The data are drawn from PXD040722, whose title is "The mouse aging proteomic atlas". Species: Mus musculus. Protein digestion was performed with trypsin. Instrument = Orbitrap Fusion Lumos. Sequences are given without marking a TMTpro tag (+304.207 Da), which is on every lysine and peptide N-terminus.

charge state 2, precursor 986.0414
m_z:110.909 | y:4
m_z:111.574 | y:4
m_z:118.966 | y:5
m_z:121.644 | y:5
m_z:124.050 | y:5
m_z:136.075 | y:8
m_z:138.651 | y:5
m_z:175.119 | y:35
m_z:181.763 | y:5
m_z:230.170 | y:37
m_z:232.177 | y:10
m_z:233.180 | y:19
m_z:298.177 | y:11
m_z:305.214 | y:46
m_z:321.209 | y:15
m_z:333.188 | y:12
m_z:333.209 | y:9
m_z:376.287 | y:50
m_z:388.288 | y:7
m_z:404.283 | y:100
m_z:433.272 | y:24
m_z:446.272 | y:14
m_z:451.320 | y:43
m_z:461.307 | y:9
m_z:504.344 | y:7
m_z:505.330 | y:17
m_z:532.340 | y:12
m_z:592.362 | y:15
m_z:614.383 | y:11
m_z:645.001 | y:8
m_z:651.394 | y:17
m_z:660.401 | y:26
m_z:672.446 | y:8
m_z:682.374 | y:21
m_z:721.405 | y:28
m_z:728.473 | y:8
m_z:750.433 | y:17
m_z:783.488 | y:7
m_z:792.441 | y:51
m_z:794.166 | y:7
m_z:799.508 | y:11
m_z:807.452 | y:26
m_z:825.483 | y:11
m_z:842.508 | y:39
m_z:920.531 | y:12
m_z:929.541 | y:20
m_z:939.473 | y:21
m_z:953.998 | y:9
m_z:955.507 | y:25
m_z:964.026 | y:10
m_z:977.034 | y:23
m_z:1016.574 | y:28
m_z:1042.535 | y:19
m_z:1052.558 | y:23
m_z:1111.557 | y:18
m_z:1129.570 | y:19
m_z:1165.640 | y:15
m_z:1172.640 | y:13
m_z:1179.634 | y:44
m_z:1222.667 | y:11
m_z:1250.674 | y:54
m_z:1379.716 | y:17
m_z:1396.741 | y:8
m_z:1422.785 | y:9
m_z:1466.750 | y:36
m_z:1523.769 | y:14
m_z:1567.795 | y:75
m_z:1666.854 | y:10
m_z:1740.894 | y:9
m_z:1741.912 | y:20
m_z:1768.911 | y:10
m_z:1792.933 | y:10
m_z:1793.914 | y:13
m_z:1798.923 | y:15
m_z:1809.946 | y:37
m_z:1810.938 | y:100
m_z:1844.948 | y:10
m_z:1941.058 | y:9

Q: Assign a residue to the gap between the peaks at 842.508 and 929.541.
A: Gap: 87.033 | Match: serine (S) | Residue mass: 87.032

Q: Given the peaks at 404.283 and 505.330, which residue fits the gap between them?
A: The gap equals 101.047 and corresponds to threonine (T), which has a residue mass of 101.048.

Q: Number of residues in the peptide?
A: It contains 16 residues.

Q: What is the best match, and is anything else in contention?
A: VTSEAYSSPSIVLSAR
Certainty: 99%

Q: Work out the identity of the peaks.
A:
mz,ion
175.119,y1
333.188,y3
446.272,y4
842.508,y8
929.541,y9
1016.574,y10
1179.634,y11
1250.674,y12
1379.716,y13
1466.750,y14
1567.795,y15
404.283,b1
505.330,b2
592.362,b3
721.405,b4
792.441,b5
955.507,b6
1042.535,b7
1129.570,b8
825.483,y8-NH3
1111.557,b8-H2O
376.287,a1
977.034,precursor-H2O++
298.177,internal PSI
136.075,immonium Y
305.214,whole tag